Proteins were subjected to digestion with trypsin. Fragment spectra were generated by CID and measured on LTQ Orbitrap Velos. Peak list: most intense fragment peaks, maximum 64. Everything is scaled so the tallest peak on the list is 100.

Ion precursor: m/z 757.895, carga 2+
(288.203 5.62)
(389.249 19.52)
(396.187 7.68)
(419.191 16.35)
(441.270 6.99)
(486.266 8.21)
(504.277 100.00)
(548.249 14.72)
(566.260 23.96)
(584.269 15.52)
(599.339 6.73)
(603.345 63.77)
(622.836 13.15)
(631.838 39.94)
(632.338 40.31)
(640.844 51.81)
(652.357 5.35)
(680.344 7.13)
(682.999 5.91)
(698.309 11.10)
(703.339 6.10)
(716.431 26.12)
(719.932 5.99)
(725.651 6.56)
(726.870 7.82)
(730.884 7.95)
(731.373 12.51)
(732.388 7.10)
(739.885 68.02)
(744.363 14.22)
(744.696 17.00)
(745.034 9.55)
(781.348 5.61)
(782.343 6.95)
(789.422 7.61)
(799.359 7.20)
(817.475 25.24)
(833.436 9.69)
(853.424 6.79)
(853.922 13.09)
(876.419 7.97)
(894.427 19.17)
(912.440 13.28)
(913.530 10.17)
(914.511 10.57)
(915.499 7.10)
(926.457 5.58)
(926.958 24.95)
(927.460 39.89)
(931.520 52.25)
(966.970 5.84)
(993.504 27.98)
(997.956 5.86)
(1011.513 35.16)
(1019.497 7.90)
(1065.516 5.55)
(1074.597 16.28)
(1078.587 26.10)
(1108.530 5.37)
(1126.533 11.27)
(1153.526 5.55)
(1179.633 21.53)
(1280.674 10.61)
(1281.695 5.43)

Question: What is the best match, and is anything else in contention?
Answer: {"SFTTFNTLVDTLR": "99%"}

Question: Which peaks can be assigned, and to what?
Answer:
288.20  y2
389.25  y3
419.19  b4-H2O
486.27  y4-H2O
504.28  y4
566.26  b5-H2O
584.27  b5
603.35  y5
631.84  y11-H2O++
632.34  y11-H2O++ isotope
640.84  y11++
698.31  b6
716.43  y6
781.35  b7-H2O
799.36  b7
817.48  y7
894.43  b8-H2O
912.44  b8
931.52  y8
993.50  b9-H2O
1011.51  b9
1078.59  y9
1108.53  b10-H2O
1126.53  b10
1179.63  y10
1280.67  y11